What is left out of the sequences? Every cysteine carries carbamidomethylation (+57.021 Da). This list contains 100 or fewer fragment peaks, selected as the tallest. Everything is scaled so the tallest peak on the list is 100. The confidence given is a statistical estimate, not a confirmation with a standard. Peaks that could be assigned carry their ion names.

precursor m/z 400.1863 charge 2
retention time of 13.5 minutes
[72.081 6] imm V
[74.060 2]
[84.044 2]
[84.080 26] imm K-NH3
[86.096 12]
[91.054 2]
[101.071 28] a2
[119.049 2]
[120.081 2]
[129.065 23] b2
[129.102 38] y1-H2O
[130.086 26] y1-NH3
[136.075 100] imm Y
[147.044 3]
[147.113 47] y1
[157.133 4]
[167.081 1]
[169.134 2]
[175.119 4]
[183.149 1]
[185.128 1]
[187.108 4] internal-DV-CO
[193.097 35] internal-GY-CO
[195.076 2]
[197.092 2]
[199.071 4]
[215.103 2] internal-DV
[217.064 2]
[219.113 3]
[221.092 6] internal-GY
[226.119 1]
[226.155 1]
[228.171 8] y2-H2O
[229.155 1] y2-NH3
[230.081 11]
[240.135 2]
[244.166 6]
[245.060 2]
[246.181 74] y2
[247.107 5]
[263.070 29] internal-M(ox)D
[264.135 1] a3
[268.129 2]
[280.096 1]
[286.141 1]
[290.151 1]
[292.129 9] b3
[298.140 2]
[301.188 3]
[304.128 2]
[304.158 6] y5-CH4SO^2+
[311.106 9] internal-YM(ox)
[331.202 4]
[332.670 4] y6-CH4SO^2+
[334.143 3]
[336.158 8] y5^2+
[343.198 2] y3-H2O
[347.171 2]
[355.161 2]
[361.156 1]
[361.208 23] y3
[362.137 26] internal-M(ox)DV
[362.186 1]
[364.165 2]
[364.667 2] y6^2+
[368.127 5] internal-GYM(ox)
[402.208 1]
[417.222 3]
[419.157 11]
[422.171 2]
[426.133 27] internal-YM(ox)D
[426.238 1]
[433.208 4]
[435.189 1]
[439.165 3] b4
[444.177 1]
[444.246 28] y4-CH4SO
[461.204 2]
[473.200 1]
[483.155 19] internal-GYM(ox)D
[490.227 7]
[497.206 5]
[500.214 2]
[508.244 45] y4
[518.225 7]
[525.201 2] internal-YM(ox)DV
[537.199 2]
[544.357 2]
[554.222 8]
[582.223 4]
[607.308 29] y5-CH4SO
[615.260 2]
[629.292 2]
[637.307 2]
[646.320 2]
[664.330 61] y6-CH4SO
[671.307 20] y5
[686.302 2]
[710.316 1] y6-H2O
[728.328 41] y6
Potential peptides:
#1 AGYM(ox)DVK - very strong, 99%
Elemental formula: C34H54N8O12S
Calculated monoisotopic mass: 798.3582 Da
Explained intensity: 82%
Bond coverage: 6 of 6
Protein match: SLH domain-containing protein (KIW84_022914, A0A9D4YFH8)
Protein's organism: Pisum sativum
Observed mass: 798.358 Da

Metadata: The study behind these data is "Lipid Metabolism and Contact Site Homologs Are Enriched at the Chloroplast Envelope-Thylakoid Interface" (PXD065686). Sample source (organism): Lathyrus oleraceus. Recorded for this sample: material: chloroplast membrane fraction; extract: sucrose gradient membrane fraction, in-gel tryptic digest. Peptides were generated by digestion with trypsin. These spectra were measured on Orbitrap Eclipse.